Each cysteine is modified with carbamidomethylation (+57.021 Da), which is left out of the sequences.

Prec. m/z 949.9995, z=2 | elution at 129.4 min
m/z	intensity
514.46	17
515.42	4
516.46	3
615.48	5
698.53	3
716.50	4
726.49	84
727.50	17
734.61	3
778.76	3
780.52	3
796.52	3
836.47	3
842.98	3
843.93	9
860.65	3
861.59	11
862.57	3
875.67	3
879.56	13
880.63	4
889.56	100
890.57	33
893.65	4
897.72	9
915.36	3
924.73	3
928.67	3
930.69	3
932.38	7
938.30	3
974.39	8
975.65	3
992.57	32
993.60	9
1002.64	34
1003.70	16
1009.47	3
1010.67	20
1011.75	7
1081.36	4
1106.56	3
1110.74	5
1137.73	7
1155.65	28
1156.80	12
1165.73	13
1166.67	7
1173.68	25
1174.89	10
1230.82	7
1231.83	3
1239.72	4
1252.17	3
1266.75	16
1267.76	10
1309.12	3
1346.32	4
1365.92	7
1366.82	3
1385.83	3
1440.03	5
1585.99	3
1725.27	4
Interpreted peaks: y4 (514.46); y4 isotope (515.42); b6-18 (615.48); b7-18 (716.50); y6 (726.49); y6 isotope (727.50); b7 (734.61); b8-18 (879.56); b8-18 isotope (880.63); y7 (889.56); y7 isotope (890.57); b8 (897.72); b9-18 (992.57); b9-18 isotope (993.60); y8 (1002.64); y8 isotope (1003.70); b9 (1010.67); b9 isotope (1011.75); b10-18 (1155.65); b10-18 isotope (1156.80); y9 (1165.73); y9 isotope (1166.67); b10 (1173.68); y10 (1266.75); y10 isotope (1267.76); y11 (1365.92); y11 isotope (1366.82); b12 (1385.83); y13 (1585.99)
Suggested sequence: TIVGYVTYLYPDPLER, confident, 99%
Bonds covered: 8 of 15; Protein: Acetoin utilization protein AcuA (acuA, P39065); Organism: Bacillus subtilis; Neutral mass: 1897.984 Da

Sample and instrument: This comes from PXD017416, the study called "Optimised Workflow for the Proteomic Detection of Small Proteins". Organism(s): Bacillus subtilis subsp. subtilis str. 168. Experimental condition: strain: 168 trp+; material: cells; extract: trypsin digest; method: LTQ Orbitrap Elite, CID. Cleaved with trypsin. Precursor fragmentation: CID. Fragment m/z values are accurate only to about 0.5.